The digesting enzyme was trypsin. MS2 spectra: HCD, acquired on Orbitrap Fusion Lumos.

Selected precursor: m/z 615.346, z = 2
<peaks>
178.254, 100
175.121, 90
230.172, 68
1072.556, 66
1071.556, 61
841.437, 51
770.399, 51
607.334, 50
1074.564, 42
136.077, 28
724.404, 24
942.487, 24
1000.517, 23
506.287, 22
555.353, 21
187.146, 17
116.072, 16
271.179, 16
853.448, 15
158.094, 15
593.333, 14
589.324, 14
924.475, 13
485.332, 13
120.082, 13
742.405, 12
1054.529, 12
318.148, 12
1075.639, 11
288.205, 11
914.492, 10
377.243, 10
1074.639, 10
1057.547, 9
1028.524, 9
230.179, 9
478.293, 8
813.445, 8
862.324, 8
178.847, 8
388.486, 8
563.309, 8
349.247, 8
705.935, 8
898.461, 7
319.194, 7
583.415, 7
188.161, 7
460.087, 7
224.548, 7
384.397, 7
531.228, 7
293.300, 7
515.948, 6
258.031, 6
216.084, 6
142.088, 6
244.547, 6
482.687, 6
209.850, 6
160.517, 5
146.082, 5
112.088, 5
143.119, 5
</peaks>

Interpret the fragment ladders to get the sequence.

For precursor m/z 615.346 and charge 2+: neutral mass 1228.677 Da.

y ladder from the C-terminus, baseline water + proton = 19.018:
y1 175.121: +156.103 = R
y2 288.205: +113.084 = L/I
y ion 724.404: +436.199 = a gap, left open
y ion 853.448: +129.044 = E
The gap from the last y ion to the whole peptide (MH+) is 376.24, which corresponds to F with the terminal +229.16

Here is the b series, read from the N-terminus and starting from a proton (1.007):
b1 377.243: +376.236 = F with the terminal +229.16
b2 506.287: +129.044 = E
b3 607.334: +101.047 = T
b4 770.399: +163.065 = Y
b5 841.437: +71.038 = A
b6 942.487: +101.050 = T
Delta mass, final b ion to full peptide (MH+ minus water): 269.19 = perhaps L/I + R (order unknown)

The matched peptide reads (tmt)-FETYATLR and has a calculated mass of 1228.665 Da. These steps cannot tell L from I.

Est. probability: 0.99
Annotation: 175.121: y1, 288.205: y2, 724.404: y6, 853.448: y7, 377.243: b1, 506.287: b2, 607.334: b3, 770.399: b4, 841.437: b5, 942.487: b6, 158.094: y1-NH3, 271.179: y2-NH3, 589.324: b3-H2O, 924.475: b6-H2O, 349.247: a1, 478.293: a2, 742.405: a4, 813.445: a5, 914.492: a6, 112.088: immonium R-NH3, 120.082: immonium F, 136.077: immonium Y, 230.172: whole tag